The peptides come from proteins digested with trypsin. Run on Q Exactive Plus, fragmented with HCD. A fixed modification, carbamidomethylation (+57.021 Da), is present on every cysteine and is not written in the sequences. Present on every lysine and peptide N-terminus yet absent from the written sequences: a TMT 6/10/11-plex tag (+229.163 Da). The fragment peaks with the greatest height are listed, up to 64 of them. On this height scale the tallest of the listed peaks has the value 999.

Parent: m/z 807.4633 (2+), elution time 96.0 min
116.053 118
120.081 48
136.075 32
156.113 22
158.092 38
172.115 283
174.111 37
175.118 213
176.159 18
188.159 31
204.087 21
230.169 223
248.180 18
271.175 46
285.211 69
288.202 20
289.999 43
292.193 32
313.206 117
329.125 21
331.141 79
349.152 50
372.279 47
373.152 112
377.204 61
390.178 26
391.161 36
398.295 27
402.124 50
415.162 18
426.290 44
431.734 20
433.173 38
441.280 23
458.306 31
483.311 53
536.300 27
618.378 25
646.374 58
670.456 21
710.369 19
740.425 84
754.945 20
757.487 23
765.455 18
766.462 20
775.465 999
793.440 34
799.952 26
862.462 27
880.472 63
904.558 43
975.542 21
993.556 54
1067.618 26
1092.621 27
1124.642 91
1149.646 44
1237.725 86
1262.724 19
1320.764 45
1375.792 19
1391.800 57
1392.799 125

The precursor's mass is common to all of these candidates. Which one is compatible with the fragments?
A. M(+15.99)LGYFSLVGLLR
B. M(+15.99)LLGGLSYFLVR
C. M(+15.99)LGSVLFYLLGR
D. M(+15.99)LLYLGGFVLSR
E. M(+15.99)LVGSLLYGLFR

The answer is M(+15.99)LGYFSLVGLLR, option A.

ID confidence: secure, 99%
Interpreted peaks: 175.118 (y1), 288.202 (y2), 458.306 (y4), 670.456 (y6), 757.487 (y7), 904.558 (y8), 1067.618 (y9), 1124.642 (y10), 1237.725 (y11), 377.204 (b1), 710.369 (b4), 158.092 (y1-17), 271.175 (y2-17), 441.280 (y4-17), 426.290 (b2-64), 483.311 (b3-64), 646.374 (b4-64), 793.440 (b5-64), 880.472 (b6-64), 993.556 (b7-64), 1092.621 (b8-64), 1149.646 (b9-64), 1262.724 (b10-64), 775.465 (precursor-64(2+)), 120.081 (immonium F), 136.075 (immonium Y), 230.169 (intact tag)